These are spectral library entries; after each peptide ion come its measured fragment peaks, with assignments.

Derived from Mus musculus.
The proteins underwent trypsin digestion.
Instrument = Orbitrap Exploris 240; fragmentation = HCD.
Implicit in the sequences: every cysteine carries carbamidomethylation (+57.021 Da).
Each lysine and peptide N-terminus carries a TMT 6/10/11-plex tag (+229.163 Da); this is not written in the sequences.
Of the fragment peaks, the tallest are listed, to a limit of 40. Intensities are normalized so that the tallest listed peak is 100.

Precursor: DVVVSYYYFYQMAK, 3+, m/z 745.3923
110.071;6
120.081;11 = F immonium
136.075;27 = Y immonium
223.155;3
230.170;19 = intact tag
236.103;2
256.129;2
283.144;2
315.259;14
342.269;2
343.254;40
375.202;2
376.275;6 = y1+
386.296;7
414.291;67
447.312;7 = y2+
511.343;6
543.334;3 = b3+
568.365;3
570.380;17
578.352;6 = y3+
580.365;13
598.375;71
642.401;4 = b4+
687.439;2
699.438;13
706.411;3 = y4+
711.423;5 = b5-H2O+
715.432;2
717.448;100
727.432;10
729.433;4 = b5+
816.480;4
817.483;6
869.473;3 = y5+
874.486;3 = b6-H2O+
892.497;6 = b6+
1037.554;2 = b7-H2O+
1038.557;2 = b7-H2O+ M+1
1055.560;6 = b7+
Match confidence: high, 99%

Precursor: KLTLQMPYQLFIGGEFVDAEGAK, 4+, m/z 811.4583
120.081;65 = F immonium
187.071;5 = internal GE
219.149;6
230.170;14 = intact tag
233.164;6
244.093;6 = internal GGE
278.150;4
362.171;5 = internal FVD
376.275;29 = y1+
389.181;20 = internal PYQ
424.269;5
447.312;15 = y2+
502.265;5 = internal PYQL
504.334;65 = y3+
521.311;5
521.854;34 = b5++
559.004;11
586.873;5
587.374;75 = b6++
633.376;31 = y4+
635.901;5 = b7++
703.437;5
704.412;24 = y5+
717.432;37 = b8++
725.945;17
767.464;18
780.961;6
781.461;100 = b9++
819.440;40 = y6+
824.005;5
837.502;4
838.003;68 = b10++
898.041;6
911.538;27 = b11++
914.645;4 = b4+
918.508;14 = y7+
1042.701;12 = b5+
1065.576;5 = y8+
1173.742;26 = b6+
1308.662;7 = y11+
Match confidence: high, 99%